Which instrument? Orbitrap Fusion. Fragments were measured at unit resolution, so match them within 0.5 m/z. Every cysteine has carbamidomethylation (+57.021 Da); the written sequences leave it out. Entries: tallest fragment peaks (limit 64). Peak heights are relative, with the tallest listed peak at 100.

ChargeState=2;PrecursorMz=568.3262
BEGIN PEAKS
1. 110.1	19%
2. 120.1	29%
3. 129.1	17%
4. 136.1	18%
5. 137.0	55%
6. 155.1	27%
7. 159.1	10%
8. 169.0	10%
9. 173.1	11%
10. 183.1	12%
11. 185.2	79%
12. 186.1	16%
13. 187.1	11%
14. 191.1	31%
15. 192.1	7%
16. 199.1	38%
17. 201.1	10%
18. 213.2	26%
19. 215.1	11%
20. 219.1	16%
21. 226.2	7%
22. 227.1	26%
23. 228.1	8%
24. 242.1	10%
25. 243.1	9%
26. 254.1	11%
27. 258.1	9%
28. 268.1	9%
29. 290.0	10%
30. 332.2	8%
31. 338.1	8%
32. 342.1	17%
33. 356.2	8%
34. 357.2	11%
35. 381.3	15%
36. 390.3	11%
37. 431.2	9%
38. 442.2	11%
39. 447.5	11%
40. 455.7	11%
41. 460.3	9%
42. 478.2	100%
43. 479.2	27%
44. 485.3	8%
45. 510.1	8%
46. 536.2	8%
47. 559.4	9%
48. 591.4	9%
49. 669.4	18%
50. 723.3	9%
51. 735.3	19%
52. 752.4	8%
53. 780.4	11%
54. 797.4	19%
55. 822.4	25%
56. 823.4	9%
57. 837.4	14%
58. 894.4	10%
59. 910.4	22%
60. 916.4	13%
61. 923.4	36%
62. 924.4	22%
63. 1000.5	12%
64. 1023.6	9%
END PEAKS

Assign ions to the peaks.
  155.1 y1+ +K(+8)
  381.3 y3+ +PE
  478.2 y4+ +P
  591.4 y5+ +L
  735.3 y7+ +GS
  822.4 y8+ +S
  923.4 y9+ +T
  213.2 b2+ +VL
  137.0 y1-H2O+
  460.3 y4-H2O+
  185.2 a2+
  559.4 p-H2O++
  479.2 y4+ 13C
  823.4 y8+ 13C
  924.4 y9+ 13C

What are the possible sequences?
#1 VLTSGSLPPEK(+8) [firm]

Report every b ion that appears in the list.
b2.

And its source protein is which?
Cleavage stimulation factor subunit 3 (CSTF3, Q12996), residues 470 to 480.